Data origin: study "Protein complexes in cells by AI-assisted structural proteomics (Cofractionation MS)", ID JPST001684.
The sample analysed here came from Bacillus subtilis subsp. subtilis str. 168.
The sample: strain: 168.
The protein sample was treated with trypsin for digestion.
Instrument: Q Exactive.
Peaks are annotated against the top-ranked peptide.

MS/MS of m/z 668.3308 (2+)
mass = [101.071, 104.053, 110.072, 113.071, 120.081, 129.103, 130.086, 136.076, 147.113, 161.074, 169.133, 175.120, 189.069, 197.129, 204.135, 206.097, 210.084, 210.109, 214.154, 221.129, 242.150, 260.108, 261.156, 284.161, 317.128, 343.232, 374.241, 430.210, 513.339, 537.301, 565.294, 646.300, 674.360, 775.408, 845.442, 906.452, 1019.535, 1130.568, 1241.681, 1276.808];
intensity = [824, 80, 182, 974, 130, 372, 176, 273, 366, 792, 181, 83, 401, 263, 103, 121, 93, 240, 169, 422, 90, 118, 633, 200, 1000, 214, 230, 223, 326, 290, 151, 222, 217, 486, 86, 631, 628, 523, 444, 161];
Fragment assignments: {"147.113": "y1", "204.135": "y2", "261.156": "y3", "374.241": "y4", "537.301": "y5", "674.360": "y6", "775.408": "y7", "906.452": "y8", "1019.535": "y9", "189.069": "b2", "317.128": "b3", "430.210": "b4", "129.103": "y1-H2O", "130.086": "y1-NH3", "1130.568": "y10-NH3", "565.294": "y10-H2O²⁺", "161.074": "a2", "214.154": "int. QL-CO", "242.150": "int. QL", "260.108": "int. MQ", "101.071": "imm Q", "104.053": "imm M", "110.072": "imm H", "136.076": "imm Y"}
Putative peptide: GMQLMTHYLGGK, 0.99
Elemental formula: C58H94N16O16S2
Bonds covered: 10 of 11
Organism: Bacillus subtilis
Neutral mass: 1334.647 Da